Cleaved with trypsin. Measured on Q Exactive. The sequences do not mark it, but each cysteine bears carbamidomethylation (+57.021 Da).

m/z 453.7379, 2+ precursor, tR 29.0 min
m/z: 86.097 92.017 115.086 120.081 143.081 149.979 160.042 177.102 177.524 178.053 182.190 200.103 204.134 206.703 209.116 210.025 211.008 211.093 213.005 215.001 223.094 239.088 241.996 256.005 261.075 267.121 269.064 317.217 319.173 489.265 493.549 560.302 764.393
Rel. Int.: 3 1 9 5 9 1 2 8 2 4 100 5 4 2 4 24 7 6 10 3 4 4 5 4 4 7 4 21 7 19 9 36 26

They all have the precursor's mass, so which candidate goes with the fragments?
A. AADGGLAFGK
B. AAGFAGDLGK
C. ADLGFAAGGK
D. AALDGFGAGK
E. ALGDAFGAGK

AAGFAGDLGK, candidate B. Matched b and y fragment ions: 3 for A, 7 for B, 1 for C, 3 for D and 1 for E.

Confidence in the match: 99%
Labelled peaks:
y6: 560.302
y8: 764.393
y3: 317.217
y5: 489.265
a2: 115.086
b2: 143.081
b3: 200.103
imm F: 120.081
y2: 204.134
imm L/I: 86.097